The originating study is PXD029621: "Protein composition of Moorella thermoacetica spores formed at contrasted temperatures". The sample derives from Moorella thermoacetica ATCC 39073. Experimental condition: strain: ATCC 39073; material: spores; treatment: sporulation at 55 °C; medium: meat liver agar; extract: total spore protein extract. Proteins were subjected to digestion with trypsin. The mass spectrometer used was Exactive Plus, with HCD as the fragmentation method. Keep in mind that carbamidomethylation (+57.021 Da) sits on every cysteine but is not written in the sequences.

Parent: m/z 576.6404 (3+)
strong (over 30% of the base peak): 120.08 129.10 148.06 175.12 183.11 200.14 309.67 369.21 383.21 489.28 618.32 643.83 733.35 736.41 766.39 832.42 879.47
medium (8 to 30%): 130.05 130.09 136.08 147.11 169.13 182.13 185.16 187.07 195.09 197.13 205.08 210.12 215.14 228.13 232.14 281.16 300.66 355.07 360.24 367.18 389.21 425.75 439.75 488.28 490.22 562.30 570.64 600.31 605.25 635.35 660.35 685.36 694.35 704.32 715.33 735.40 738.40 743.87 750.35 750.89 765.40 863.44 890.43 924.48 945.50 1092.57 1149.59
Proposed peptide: QVLTHGFLVDEEGRK
Chance of being right: 0.99
Other contenders: -
Explained intensity: 62%; Bond coverage: 12 of 14; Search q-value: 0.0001; Observed mass: 1726.899 Da; Residues the ladder does not order: Q1-V2, G13-R14
Labelled peaks: 147.11 -> y1 +K | 360.24 -> y3 +GR | 489.28 -> y4 +E | 618.32 -> y5 +E | 733.35 -> y6 +D | 367.18 -> y6(2+) | 832.42 -> y7 +V | 945.50 -> y8 +L | 1092.57 -> y9 +F | 1149.59 -> y10 +G | 643.83 -> y11(2+) +H | 694.35 -> y12(2+) +T | 750.89 -> y13(2+) +L | 228.13 -> b2 +QV | 129.10 -> y1-18 | 130.09 -> y1-17 | 600.31 -> y5-18 | 300.66 -> y5-18(2+) | 715.33 -> y6-18 | 210.12 -> b2-18 | 562.30 -> b5-17 | 281.16 -> b5-18(2+) | 309.67 -> b6-18(2+) | 765.40 -> b7-18 | 766.39 -> b7-17 | 383.21 -> b7-18(2+) | 879.47 -> b8-17 | 439.75 -> b8-18(2+) | 200.14 -> a2 | 570.64 -> precursor-18(3+) | 187.07 -> int EG | 195.09 -> int HG | 197.13 -> int LT-18 | 215.14 -> int LT | 120.08 -> imm F